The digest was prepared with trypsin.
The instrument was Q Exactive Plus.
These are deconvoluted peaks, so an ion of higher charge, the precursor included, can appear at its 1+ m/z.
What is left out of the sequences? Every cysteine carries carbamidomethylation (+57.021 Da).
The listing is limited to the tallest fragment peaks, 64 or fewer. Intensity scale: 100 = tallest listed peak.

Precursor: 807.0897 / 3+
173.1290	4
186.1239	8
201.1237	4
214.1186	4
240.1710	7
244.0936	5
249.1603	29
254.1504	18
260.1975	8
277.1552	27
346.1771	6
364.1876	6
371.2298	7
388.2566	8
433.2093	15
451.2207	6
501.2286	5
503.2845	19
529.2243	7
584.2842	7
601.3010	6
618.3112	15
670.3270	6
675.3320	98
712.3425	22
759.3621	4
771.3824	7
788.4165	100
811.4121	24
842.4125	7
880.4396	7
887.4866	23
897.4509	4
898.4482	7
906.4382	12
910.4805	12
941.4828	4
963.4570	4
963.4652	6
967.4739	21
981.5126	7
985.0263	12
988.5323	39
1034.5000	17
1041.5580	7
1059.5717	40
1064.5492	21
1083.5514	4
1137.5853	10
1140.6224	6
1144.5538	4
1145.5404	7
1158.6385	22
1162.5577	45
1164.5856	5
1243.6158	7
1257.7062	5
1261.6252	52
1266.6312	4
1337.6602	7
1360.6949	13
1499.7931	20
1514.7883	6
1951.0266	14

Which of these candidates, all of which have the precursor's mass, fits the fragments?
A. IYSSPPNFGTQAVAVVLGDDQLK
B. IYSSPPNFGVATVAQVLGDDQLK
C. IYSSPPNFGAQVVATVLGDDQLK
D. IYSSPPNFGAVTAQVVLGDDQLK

Selected: C, IYSSPPNFGAQVVATVLGDDQLK. The number of matched b and y ions is 14 for A, 14 for B, 22 for C and 15 for D.

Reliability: 99%
Matched peaks: [(260.1975, "y2"), (388.2566, "y3"), (503.2845, "y4"), (618.3112, "y5"), (675.3320, "y6"), (788.4165, "y7"), (887.4866, "y8"), (988.5323, "y9"), (1059.5717, "y10"), (1158.6385, "y11"), (1257.7062, "y12"), (985.0263, "y19^2"), (277.1552, "b2"), (364.1876, "b3"), (451.2207, "b4"), (759.3621, "b7"), (906.4382, "b8"), (963.4570, "b9"), (1034.5000, "b10"), (1162.5577, "b11"), (1261.6252, "b12"), (1360.6949, "b13"), (371.2298, "y3-NH3"), (1041.5580, "y10-H2O"), (1140.6224, "y11-H2O"), (1951.0266, "y19-H2O"), (346.1771, "b3-H2O"), (433.2093, "b4-H2O"), (1144.5538, "b11-H2O"), (1243.6158, "b12-H2O"), (249.1603, "a2"), (173.1290, "int TV-CO"), (201.1237, "int TV"), (244.0936, "int DQ"), (584.2842, "int PPNFGA")]